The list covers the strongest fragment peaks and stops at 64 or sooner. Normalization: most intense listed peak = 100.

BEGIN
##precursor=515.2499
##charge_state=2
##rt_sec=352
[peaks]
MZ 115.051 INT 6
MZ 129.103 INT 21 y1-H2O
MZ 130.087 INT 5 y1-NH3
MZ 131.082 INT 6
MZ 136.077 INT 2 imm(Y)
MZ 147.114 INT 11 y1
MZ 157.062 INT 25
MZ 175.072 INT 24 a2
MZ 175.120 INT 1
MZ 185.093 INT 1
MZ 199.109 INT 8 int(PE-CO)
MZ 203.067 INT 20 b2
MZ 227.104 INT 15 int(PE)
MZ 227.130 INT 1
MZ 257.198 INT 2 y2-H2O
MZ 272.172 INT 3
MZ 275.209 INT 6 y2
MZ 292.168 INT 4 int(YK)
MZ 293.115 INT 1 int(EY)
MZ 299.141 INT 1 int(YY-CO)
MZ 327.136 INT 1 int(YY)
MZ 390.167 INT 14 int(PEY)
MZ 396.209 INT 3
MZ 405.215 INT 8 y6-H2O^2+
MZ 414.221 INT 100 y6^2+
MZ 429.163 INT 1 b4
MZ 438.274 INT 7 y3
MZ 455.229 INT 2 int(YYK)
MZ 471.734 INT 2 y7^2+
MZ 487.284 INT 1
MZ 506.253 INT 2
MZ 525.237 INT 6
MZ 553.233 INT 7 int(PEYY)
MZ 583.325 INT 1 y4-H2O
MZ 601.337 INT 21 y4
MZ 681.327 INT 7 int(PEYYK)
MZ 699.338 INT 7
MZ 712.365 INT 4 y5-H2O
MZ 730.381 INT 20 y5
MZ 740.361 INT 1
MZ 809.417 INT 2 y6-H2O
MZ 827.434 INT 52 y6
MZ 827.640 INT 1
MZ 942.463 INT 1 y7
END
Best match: SDPEYYKK [99%]
PTMs: none; Formula: C47H68N10O16; Mass error: +3.7 ppm; Protein's organism: Acididesulfobacillus acetoxydans; Order not fixed by the main ion series: none

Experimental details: The specimen is from Acididesulfobacillus acetoxydans. Sample details: strain: DSM 29876; material: cells; medium: anoxic basal medium with glycerol and yeast extract; time: mid-exponential phase; treatment: sulfate as electron acceptor (20 mM sulfate). Digestion of the proteins employed trypsin. Which instrument and fragmentation? Orbitrap Exploris 480 and HCD.